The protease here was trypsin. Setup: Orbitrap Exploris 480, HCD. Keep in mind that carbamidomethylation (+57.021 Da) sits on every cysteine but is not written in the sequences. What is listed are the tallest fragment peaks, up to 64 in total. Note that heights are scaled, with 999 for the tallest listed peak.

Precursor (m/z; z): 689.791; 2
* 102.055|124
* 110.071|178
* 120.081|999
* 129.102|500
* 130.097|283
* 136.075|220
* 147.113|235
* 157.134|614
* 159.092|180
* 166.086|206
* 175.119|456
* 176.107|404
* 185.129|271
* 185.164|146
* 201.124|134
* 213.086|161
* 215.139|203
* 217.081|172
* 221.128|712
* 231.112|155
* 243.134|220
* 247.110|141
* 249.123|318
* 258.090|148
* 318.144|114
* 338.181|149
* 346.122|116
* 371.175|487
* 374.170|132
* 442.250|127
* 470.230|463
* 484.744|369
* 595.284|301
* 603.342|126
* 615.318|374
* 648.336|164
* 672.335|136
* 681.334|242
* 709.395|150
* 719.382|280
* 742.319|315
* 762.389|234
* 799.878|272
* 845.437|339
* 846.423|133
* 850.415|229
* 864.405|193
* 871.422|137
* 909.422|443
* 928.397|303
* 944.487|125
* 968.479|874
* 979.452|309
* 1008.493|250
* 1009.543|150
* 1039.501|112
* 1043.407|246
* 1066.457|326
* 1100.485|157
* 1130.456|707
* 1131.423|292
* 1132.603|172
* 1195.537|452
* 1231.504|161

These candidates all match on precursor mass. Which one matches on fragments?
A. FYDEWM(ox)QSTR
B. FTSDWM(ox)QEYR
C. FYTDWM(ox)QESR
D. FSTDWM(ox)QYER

Candidate B: FTSDWM(ox)QEYR. A count of matched b and y ions gives 2 for A, 8 for B, 2 for C and 6 for D.

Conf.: confident, 99%
Interpreted peaks: 102.055 [imm E], 120.081 [imm F], 136.075 [imm Y], 159.092 [imm W], 175.119 [y1], 221.128 [a2], 231.112 [b2-H2O], 249.123 [b2], 318.144 [b3-H2O], 338.181 [y2], 595.284 [y4], 742.319 [y5], 928.397 [y6], 1066.457 [y8-CH4SO], 1130.456 [y8], 1231.504 [y9]
Probably co-isolated: AISEEMAAEMVAK, charge 2, m/z 690.33; its peaks: 147.113 [y1], 185.129 [b2], 648.336 [y6], 850.415 [y8], 979.452 [y9], 1195.537 [y11]